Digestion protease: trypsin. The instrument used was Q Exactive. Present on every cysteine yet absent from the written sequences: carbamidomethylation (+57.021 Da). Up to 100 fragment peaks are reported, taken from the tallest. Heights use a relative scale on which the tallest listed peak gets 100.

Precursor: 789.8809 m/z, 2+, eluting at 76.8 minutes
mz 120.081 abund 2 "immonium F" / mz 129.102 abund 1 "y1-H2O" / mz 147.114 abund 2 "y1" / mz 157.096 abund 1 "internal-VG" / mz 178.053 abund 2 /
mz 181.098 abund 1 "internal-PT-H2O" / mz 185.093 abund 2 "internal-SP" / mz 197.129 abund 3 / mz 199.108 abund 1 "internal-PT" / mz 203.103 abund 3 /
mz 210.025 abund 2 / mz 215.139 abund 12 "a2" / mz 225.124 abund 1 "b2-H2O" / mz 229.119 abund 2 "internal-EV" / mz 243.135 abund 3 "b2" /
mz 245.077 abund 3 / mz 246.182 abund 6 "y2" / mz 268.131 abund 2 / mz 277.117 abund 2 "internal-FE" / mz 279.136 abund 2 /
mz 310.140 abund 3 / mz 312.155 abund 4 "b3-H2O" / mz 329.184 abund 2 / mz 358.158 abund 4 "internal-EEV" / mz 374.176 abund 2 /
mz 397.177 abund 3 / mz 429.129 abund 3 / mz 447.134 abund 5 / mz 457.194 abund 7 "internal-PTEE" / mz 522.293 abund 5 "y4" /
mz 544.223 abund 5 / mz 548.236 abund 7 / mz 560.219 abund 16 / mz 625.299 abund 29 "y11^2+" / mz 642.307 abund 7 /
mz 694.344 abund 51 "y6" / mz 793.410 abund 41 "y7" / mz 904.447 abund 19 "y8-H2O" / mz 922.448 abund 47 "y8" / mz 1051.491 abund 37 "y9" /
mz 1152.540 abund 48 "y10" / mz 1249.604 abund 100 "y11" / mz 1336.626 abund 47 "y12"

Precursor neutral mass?
1577.747 Da, calculated as (m/z − 1.00728) × 2.

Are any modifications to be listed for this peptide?
None.

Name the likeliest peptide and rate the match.
EISPTEEVGDFEVK
Est. probability: 99%
Next best: none